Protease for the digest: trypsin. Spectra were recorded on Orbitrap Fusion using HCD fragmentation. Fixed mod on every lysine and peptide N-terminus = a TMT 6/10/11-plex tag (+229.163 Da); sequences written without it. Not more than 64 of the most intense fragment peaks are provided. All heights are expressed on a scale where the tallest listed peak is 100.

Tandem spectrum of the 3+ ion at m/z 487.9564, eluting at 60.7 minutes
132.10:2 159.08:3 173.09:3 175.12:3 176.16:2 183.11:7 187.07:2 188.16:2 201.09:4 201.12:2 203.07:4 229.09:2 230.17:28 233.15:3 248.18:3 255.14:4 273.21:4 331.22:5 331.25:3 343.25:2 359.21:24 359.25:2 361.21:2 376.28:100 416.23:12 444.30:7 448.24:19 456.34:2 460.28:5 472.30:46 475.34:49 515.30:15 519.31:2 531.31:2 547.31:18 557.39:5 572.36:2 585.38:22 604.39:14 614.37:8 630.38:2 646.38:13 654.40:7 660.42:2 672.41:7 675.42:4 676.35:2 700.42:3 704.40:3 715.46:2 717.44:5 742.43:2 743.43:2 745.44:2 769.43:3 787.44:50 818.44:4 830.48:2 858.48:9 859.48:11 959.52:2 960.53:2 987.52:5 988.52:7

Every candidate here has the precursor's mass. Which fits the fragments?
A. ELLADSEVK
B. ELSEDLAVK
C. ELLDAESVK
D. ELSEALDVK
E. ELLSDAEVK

The peptide is ELLSDAEVK (E). The b and y ions that match come to 8 for A, 5 for B, 7 for C, 5 for D and 11 for E.

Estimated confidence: 99%
Fragment annotation:
| m/z | ion |
|---|---|
| 159.08 | internal DA-CO |
| 173.09 | internal AE-CO |
| 183.11 | internal LS-H2O |
| 187.07 | internal DA |
| 201.09 | internal AE |
| 201.12 | internal LS |
| 203.07 | internal SD |
| 230.17 | tag ion |
| 331.22 | a1 |
| 359.21 | b1 |
| 359.25 | y1-NH3 |
| 376.28 | y1 |
| 444.30 | a2 |
| 472.30 | b2 |
| 475.34 | y2 |
| 557.39 | a3 |
| 585.38 | b3 |
| 604.39 | y3 |
| 654.40 | b4-H2O |
| 672.41 | b4 |
| 675.42 | y4 |
| 769.43 | b5-H2O |
| 787.44 | b5 |
| 830.48 | a6 |
| 858.48 | b6 |
| 959.52 | a7 |
| 960.53 | a7 M+1 |
| 987.52 | b7 |